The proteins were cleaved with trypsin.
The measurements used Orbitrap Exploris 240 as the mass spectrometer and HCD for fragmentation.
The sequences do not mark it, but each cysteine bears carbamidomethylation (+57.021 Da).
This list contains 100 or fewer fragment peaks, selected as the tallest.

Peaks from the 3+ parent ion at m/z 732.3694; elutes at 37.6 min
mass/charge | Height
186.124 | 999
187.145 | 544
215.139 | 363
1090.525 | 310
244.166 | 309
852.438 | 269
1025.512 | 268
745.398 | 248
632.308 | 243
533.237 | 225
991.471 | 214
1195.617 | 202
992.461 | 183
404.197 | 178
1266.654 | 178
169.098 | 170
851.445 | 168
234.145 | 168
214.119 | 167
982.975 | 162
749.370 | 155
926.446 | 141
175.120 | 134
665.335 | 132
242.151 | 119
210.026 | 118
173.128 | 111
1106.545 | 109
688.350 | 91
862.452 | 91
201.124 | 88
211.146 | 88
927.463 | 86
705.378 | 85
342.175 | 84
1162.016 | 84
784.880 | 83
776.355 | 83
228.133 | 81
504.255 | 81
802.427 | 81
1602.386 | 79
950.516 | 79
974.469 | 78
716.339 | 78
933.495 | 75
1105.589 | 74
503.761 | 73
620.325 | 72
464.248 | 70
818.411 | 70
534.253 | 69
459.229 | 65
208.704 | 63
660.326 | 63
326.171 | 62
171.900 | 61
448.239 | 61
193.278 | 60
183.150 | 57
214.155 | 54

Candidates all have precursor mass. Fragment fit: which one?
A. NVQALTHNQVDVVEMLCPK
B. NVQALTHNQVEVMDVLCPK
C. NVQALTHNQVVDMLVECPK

Option C.

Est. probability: 99%
Peak annotations:
244.166 y2
404.197 y3
533.237 y4
632.308 y5
745.398 y6
991.471 y8
1090.525 y9
716.339 y12(2+)
784.880 y13(2+)
927.463 y16(2+)
214.119 b2
342.175 b3
503.761 b9(2+)
1105.589 b10
660.326 b12(2+)
776.355 y13-NH3(2+)
982.975 y17-NH3(2+)
186.124 a2
187.145 int(LT-CO)
215.139 int(LT)
228.133 int(VQ)
459.229 int(VDML)